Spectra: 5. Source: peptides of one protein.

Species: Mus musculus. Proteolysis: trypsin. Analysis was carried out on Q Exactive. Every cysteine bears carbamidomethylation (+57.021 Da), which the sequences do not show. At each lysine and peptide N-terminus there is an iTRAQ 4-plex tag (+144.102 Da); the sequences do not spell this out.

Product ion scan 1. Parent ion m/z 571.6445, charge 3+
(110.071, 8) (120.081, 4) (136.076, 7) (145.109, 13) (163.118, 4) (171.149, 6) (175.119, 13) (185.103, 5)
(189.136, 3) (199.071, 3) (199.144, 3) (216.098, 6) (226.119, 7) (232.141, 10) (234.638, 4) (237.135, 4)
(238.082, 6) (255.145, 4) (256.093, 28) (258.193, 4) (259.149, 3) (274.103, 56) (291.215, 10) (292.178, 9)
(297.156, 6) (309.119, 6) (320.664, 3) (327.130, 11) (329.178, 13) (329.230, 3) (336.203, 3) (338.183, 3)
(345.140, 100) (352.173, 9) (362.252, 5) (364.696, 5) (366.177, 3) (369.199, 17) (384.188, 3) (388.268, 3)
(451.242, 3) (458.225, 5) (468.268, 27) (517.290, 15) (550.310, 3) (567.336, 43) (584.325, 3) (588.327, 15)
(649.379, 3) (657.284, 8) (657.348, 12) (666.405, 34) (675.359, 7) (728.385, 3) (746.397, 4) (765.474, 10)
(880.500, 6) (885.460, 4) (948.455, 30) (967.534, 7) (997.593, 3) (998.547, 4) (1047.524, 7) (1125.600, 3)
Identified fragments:
mz,ion
110.071,immonium H
120.081,immonium F
145.109,intact tag
171.149,int. VV-CO
175.119,y1
185.103,y3^2+
199.144,int. VV
226.119,int. PQ
232.141,y2
234.638,y4^2+
237.135,int. VH
256.093,int. ASD-H2O
274.103,int. ASD
292.178,b1
297.156,int. PQA
336.203,int. VVH
352.173,y3-NH3
369.199,y3
384.188,int. PQAS
451.242,y4-NH3
468.268,y4
517.290,b3
550.310,y5-NH3
567.336,y5
588.327,b4
649.379,y6-NH3
657.348,b5-H2O
666.405,y6
675.359,b5
728.385,b6-H2O
746.397,b6
765.474,y7
880.500,y8
948.455,b8
967.534,y9
1047.524,b9
1125.600,y11
Suggested sequence: FPQASASDVVVVHGR
Confidence in the match: 99%

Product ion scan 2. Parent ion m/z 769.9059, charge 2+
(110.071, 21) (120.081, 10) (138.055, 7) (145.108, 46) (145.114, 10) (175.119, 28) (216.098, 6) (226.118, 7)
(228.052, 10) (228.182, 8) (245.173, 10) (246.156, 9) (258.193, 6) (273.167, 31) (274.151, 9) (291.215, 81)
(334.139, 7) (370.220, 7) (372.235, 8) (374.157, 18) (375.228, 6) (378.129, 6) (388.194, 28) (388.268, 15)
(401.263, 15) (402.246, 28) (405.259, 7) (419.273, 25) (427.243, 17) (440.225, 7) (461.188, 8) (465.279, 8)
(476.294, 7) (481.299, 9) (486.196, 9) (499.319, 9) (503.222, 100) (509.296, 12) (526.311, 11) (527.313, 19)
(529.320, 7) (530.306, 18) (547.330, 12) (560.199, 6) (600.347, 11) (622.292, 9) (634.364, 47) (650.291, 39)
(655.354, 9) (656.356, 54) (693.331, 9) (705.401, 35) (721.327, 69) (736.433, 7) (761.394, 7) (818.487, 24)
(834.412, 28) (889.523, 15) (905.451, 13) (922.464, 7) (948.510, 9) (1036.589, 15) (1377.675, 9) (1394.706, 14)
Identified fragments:
mz,ion
120.081,immonium F
145.108,intact tag
216.098,int. SQ
245.173,a1
273.167,b1
291.215,y1
334.139,int. DFA
378.129,int. DDF
388.194,b2
401.263,y2-H2O
402.246,y2-NH3
419.273,y2
486.196,b3-NH3
503.222,b3
529.320,y3-H2O
530.306,y3-NH3
547.330,y3
622.292,a4
634.364,y4
650.291,b4
693.331,a5
705.401,y5
721.327,b5
761.394,precursor-NH3^2+
818.487,y6
834.412,b6
889.523,y7
905.451,b7
1036.589,y8
Suggested sequence: QDDFALASQQK
Confidence in the match: 99%

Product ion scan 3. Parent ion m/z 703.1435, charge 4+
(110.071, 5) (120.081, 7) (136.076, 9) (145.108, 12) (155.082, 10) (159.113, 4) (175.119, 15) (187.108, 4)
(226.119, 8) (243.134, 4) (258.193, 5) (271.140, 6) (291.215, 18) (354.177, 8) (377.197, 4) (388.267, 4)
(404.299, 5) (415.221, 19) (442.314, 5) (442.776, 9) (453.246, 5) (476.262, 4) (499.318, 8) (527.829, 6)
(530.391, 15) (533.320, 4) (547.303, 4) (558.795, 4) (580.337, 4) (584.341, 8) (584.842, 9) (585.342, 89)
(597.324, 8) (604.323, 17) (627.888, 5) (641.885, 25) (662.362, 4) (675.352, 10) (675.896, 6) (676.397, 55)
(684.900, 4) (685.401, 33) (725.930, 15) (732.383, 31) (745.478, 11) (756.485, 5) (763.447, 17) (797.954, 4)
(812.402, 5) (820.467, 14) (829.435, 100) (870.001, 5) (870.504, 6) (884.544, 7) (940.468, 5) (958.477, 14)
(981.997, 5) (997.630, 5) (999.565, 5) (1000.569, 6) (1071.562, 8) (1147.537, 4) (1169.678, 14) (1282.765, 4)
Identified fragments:
mz,ion
145.108,intact tag
155.082,int. PG
159.113,int. SV-CO
175.119,y1
187.108,int. SV
226.119,int. PGA
243.134,int. LE
258.193,b1
271.140,int. VGN
354.177,int. PGAGA
377.197,y3
415.221,y9^2+
442.776,b5^2+
453.246,int. PGAGAV
476.262,y4
499.318,b6^2+
527.829,b7^2+
530.391,b2
547.303,y5
585.342,b8^2+
604.323,y6
641.885,b9^2+
676.397,b10-H2O^2+
685.401,b10^2+
725.930,b11-H2O^2+
732.383,y8
756.485,b4
763.447,b12^2+
812.402,y9-NH3
820.467,b13^2+
829.435,y9
870.001,b14^2+
870.504,b14^2+ M+1
884.544,b5
940.468,y10-H2O
958.477,y10
997.630,b6
1071.562,y11
1169.678,b8
1282.765,b9
Suggested sequence: LKPEQLGDISVGNVLEPGAGAVMAR
Confidence in the match: 99%

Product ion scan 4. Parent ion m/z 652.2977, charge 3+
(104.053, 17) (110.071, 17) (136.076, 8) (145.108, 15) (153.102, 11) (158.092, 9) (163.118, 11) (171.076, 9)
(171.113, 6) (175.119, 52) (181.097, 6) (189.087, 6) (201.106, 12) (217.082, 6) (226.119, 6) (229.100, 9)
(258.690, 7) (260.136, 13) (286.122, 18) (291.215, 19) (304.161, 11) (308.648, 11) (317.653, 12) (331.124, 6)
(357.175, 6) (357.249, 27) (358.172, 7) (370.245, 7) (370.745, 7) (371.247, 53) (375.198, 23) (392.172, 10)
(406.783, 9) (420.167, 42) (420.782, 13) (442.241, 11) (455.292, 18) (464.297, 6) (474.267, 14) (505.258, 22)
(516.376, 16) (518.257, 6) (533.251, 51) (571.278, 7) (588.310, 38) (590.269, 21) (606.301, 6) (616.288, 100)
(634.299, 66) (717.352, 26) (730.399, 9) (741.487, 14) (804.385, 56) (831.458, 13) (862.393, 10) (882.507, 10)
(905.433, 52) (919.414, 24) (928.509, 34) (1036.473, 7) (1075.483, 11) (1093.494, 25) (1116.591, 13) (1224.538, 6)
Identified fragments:
mz,ion
104.053,immonium M
145.108,intact tag
158.092,y1-NH3
171.076,int. TS-H2O
171.113,int. VA
175.119,y1
189.087,int. TS
201.106,int. PM-CO
217.082,int. SE
229.100,int. PM
260.136,b1
286.122,int. PMG
304.161,y2
331.124,int. SEN
358.172,y3-NH3
375.198,y3
392.172,a2
420.167,b2
474.267,y4
505.258,a3
533.251,b3
571.278,y5-NH3
588.310,y5
606.301,a4
616.288,b4-H2O
634.299,b4
717.352,y6
804.385,y7
862.393,b6
905.433,y8
919.414,b7
1036.473,y9
1075.483,y10-H2O
1093.494,y10
1224.538,y11
Suggested sequence: DCLTPMGMTSENVAER
Confidence in the match: 99%

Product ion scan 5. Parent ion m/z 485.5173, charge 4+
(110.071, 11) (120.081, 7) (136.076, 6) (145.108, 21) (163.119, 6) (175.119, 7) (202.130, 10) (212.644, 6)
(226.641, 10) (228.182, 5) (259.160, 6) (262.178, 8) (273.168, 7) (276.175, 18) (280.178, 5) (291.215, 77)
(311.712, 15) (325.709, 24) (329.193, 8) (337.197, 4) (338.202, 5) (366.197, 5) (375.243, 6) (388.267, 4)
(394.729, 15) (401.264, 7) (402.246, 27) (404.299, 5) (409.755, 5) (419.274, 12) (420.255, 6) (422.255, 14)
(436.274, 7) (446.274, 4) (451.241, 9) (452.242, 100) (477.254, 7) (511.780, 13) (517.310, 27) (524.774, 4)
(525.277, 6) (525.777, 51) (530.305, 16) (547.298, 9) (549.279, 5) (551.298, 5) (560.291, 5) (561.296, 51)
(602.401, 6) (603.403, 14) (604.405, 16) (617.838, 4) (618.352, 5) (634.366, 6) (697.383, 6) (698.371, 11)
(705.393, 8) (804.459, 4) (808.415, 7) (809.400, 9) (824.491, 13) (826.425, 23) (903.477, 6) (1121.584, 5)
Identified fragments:
mz,ion
120.081,immonium F
145.108,intact tag
273.168,b1
291.215,y1
394.729,b4^2+
401.264,y2-H2O
402.246,y2-NH3
419.274,y2
452.242,b5^2+
525.777,b6^2+
530.305,y3-NH3
561.296,b7^2+
617.838,b8^2+
634.366,y4
903.477,b5
1121.584,b7
Suggested sequence: QKQDDFALASQQK
Confidence in the match: 90%

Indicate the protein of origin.
3-ketoacyl-CoA thiolase A, peroxisomal (Acaa1a, Q921H8).

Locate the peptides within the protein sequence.
FPQASASDVVVVHGR (30-44), LKPEQLGDISVGNVLEPGAGAVMAR (78-102), DCLTPMGMTSENVAER (176-191), QKQDDFALASQQK (197-209), QDDFALASQQK (199-209).

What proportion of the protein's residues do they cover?
16% of the protein: 69 of 424 residues.